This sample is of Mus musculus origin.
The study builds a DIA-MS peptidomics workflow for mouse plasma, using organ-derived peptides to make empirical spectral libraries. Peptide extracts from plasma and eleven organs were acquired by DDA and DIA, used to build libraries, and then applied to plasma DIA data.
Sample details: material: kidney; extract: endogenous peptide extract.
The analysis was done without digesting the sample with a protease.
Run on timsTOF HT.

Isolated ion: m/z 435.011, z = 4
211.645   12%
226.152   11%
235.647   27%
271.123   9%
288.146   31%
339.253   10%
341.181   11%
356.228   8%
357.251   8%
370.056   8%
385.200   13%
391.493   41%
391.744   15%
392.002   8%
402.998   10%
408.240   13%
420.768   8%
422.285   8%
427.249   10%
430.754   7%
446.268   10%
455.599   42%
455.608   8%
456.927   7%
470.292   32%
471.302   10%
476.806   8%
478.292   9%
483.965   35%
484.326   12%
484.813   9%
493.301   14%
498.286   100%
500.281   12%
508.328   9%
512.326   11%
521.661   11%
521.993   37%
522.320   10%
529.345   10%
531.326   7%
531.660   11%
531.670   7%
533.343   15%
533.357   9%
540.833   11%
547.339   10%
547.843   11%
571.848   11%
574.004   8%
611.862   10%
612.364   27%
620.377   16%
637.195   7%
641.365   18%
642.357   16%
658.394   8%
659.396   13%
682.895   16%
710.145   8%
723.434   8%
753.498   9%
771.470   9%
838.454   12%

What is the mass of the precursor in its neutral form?
1736.015 Da, calculated as (m/z − 1.00728) × 4.

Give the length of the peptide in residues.
Length: 14 residues.

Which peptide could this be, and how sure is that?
{"MRPIPKDKLERLLQ": "near certain"}

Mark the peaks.
498.286: b4; 455.599: b11^3+; 483.965: y12^3+; 470.292: a4; 288.146: b2; 641.365: y5-NH3; 620.377: y10^2+; 682.895: b11^2+; 493.301: b12^3+; 385.200: b3; 838.454: b7; 341.181: int. PKD; 512.326: y4-NH3; 571.848: y9^2+; 611.862: y10-NH3^2+; 529.345: y4; 771.470: y6; 271.123: b2-NH3; 658.394: y5; 723.434: b6; 430.754: p-NH3^4+; 531.326: b9-H2O^2+

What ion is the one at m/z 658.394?
The peak at m/z 658.394 belongs to y5, i.e. the last 5 residues (ERLLQ), charge 1+.

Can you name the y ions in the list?
y4, y5, y6, y9, y10 and y12.

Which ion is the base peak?
Assignment for m/z 498.286: b4, i.e. the first 4 residues (MRPI), charge 1+.

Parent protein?
D-glutamate cyclase, mitochondrial (Dglucy, Q8BH86), residues 168 to 181.